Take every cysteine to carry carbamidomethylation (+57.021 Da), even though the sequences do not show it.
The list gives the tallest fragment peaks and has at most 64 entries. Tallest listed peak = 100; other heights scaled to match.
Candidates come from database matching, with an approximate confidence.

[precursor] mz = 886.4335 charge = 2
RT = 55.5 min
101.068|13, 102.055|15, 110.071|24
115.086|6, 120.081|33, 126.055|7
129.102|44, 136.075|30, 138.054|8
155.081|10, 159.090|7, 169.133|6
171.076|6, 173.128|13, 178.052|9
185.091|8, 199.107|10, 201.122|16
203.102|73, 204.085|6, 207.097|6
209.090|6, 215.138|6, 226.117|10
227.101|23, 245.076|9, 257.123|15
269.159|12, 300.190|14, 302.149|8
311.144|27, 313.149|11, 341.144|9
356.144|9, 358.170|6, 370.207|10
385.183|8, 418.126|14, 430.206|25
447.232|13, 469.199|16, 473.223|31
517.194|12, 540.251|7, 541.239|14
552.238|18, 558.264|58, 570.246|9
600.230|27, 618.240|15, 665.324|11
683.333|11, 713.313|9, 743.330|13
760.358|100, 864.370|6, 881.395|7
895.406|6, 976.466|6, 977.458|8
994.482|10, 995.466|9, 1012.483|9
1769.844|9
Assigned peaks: 102.06: immonium E, 120.08: immonium F, 173.13: a2, 185.09: y2-H2O, 201.12: b2, 203.10: y2, 302.15: int(PGF), 313.15: y3-H2O, 341.14: int(PEN), 356.14: int(EPE), 430.21: int(PGFQ), 558.26: int(PGFQQ), 683.33: int(PENQTI), 743.33: y7-NH3, 760.36: y7, 881.40: b8-H2O, 994.48: b9-H2O, 995.47: b9-NH3, 1012.48: b9
Likeliest peptide: TVEPENQTIPGFQQPS (0.60); none of these (0.40)
Neutral mass: 1770.852 Da

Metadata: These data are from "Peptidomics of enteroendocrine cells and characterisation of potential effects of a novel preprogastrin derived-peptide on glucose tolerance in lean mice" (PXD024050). Taxon: Mus musculus. Prep note: protease digestion skipped. The data come from Q Exactive.